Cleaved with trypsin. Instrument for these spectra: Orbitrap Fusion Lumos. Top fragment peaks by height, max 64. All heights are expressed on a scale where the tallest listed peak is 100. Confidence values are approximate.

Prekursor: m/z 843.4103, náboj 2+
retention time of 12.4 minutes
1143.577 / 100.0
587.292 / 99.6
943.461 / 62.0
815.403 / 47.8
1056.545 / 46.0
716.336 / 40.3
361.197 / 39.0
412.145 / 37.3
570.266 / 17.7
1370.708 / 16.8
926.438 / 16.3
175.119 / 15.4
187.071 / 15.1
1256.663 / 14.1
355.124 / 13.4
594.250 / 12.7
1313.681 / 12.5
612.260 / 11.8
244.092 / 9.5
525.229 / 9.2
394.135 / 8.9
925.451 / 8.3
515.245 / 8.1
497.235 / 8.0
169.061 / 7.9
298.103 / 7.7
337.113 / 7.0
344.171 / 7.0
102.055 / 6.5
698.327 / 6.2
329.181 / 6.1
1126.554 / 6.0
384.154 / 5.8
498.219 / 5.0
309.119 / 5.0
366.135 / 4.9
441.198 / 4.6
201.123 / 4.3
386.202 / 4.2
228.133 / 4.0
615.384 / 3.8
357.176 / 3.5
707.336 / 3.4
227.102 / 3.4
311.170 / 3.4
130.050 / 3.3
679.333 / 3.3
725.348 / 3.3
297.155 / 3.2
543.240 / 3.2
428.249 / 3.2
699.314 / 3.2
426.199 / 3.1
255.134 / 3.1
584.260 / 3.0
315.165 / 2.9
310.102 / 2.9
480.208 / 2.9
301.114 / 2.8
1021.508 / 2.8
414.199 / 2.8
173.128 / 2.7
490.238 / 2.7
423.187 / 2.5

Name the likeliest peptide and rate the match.
* EGEGGLSLQVEPEWR	99%

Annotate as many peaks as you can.
y(1) 175.119 | y(2) 361.197 | y(3) 490.238 | y(4) 587.292 | y(5) 716.336 | y(6) 815.403 | y(7) 943.461 | y(8) 1056.545 | y(9) 1143.577 | y(10) 1256.663 | y(11) 1313.681 | y(12) 1370.708 | b(2) 187.071 | b(6) 543.240 | y(2)-NH3 344.171 | y(4)-NH3 570.266 | y(5)-H2O 698.327 | y(5)-NH3 699.314 | y(7)-H2O 925.451 | y(7)-NH3 926.438 | y(9)-NH3 1126.554 | b(2)-H2O 169.061 | b(3)-H2O 298.103 | b(4)-H2O 355.124 | b(5)-H2O 412.145 | b(6)-H2O 525.229 | b(7)-H2O 612.260 | b(8)-H2O 725.348 | a(1) 102.055 | a(6) 515.245 | internal-LS-CO 173.128 | internal-LS 201.123 | internal-EP 227.102 | internal-QV 228.133 | internal-GEG 244.092 | internal-GEGG 301.114 | internal-SLQ-H2O 311.170 | internal-GGLS 315.165 | internal-SLQ 329.181 | internal-QVE 357.176 | internal-SLQV 428.249

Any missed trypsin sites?
None.

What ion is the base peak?
The ion y(9) gives the peak at m/z 1143.577; it corresponds to the last 9 residues (SLQVEPEWR), charge 1+.

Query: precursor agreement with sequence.
Calculation gives m/z 843.4101, hence an error of +0.2 ppm.

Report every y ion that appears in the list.
y1, y2, y3, y4, y5, y6, y7, y8, y9, y10, y11 and y12.